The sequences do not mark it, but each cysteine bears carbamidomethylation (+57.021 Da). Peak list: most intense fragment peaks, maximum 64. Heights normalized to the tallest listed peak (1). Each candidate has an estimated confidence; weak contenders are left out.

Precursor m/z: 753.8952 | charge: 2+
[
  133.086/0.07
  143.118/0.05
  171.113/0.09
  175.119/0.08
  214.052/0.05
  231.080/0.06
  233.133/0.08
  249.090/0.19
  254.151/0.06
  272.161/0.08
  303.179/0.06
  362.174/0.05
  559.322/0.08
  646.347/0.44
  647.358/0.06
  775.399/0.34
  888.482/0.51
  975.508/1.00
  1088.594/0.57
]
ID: M(ox)LEKKELSEDIR
ID confidence: 95%
Modifications: oxidation on M1 | Molecular formula: C63H111N17O23S | Calculated monoisotopic mass: 1505.7759 Da | Error: -0.1 ppm | Matched intensity: 66% | Bond coverage: 6 of 11 | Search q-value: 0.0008 | Species: Homo sapiens | Residues whose order the peaks leave open: M1-E3, E9-I11
Matched peaks: {"b8": 975.51, "b7": 888.48, "b5": 646.35, "b6": 775.40, "y1": 175.12, "a2": 233.13, "y9^2": 559.32, "a3": 362.17}

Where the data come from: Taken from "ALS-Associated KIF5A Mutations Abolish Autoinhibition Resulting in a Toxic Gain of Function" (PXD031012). The material is from Homo sapiens. The sample: strain: SK-N-AS; material: cell lysate; genotype: V5-KIF5A wild type; treatment: anti-V5 immunoprecipitation; time: 24 h after transfection; extract: V5 immunoprecipitate eluate; method: nanoLC C18, positive mode, DDA, Q Exactive. Enzymatic digestion was performed using trypsin.